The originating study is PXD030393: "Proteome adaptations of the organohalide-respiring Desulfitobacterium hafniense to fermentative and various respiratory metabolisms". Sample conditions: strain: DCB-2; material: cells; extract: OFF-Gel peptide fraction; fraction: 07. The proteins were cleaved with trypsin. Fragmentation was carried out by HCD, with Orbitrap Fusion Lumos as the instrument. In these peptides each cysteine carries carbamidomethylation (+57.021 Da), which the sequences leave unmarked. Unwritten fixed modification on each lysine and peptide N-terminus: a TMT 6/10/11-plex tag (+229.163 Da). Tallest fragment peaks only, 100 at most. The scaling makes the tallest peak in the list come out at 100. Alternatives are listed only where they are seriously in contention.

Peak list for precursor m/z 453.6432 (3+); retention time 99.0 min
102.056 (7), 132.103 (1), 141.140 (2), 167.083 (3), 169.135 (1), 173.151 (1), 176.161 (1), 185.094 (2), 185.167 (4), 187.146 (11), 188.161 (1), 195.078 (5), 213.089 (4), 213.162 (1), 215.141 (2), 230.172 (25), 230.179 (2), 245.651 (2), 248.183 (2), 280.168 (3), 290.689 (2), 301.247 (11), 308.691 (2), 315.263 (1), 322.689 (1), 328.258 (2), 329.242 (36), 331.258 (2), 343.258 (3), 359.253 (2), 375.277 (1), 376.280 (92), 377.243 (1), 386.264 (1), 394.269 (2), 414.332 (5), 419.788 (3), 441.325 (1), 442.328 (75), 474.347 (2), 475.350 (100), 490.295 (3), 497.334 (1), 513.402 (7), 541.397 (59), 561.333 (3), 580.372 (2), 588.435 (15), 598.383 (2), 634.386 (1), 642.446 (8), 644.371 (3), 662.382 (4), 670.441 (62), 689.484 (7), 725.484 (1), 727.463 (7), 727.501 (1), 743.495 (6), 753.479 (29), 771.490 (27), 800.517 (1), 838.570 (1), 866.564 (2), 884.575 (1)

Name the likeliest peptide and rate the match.
VLVETLVK (prob. 99%)

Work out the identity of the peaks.
102.056: imm E, 185.167: internal LV-CO, 187.146: internal TL-CO, 213.162: internal LV, 215.141: internal TL, 230.172: intact tag, 301.247: a1, 329.242: b1, 359.253: y1-NH3, 376.280: y1, 414.332: a2, 442.328: b2, 475.350: y2, 513.402: a3, 541.397: b3, 588.435: y3, 642.446: a4, 670.441: b4, 689.484: y4, 743.495: a5, 753.479: b5-H2O, 771.490: b5, 800.517: y5-H2O, 866.564: b6-H2O, 884.575: b6

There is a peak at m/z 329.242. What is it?
m/z 329.242 is b1: the first residue (V), charge 1+.

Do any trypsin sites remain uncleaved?
It has none.

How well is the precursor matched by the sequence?
Calculated m/z: 453.6390; error: +9.4 ppm.